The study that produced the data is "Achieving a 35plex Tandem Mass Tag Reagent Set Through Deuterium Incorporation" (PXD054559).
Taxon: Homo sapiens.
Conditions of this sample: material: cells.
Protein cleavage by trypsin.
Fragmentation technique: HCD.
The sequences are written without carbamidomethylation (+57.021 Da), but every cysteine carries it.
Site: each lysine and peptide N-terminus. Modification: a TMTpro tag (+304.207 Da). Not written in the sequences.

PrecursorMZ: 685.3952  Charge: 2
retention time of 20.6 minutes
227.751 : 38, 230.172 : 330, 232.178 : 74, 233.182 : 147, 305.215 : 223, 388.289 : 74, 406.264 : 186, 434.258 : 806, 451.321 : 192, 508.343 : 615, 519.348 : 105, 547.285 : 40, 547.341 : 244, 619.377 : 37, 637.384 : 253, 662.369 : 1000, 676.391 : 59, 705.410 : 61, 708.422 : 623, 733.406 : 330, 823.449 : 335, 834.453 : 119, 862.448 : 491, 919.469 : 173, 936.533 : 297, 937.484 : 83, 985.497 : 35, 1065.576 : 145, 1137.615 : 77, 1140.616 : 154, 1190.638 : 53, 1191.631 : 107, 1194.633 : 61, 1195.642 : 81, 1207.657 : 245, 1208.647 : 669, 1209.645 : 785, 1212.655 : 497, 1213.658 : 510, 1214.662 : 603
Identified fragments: 451.321 (y1), 508.343 (y2), 637.384 (y3), 708.422 (y4), 823.449 (y5), 936.533 (y6), 434.258 (b1), 547.341 (b2), 662.369 (b3), 733.406 (b4), 862.448 (b5), 919.469 (b6), 619.377 (y3-H2O), 406.264 (a1), 519.348 (a2), 705.410 (a4), 834.453 (a5), 676.391 (prec-H2O²⁺), 305.215 (cleaved tag)
Possible peptides:
1) EIDAEGK (99%)
Error: +0.9 ppm; Explained intensity: 56%; Bond coverage: 6 of 6; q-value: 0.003; From protein: Mitochondrial import receptor subunit TOM70 (TOMM70, O94826); Organism: Homo sapiens; Precursor neutral mass: 1368.776 Da